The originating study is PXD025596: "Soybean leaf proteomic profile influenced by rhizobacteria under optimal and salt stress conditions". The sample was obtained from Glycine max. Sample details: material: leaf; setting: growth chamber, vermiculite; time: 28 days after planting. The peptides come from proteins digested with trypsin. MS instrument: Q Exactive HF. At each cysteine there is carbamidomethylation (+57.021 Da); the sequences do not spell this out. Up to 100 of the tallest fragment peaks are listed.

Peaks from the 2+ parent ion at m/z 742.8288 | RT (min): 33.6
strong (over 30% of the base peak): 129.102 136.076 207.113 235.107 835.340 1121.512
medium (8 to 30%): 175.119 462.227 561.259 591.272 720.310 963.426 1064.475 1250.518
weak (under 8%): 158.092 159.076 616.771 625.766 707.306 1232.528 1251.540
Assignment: AYEGTKDEETGER
Estimated probability: 99%
Could also be: n/a
Theoretical neutral mass: 1483.6427 Da
Precursor error: +0.2 ppm
Intensity explained: 88%
Bond coverage: 10 of 12
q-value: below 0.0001
Ions assigned: 207.11 (a2); 136.08 (Imm-Y); 235.11 (b2); 835.34 (y7); 1121.51 (y10); 963.43 (y8); 720.31 (y6); 175.12 (y1); 1064.48 (y9); 561.26 (y10++); 462.23 (y4); 591.27 (y5); 707.31 (y12++); 616.77 (y11-H2O++); 158.09 (y1-NH3); 1232.53 (y11-H2O); 625.77 (y11++); 159.08 (int GT)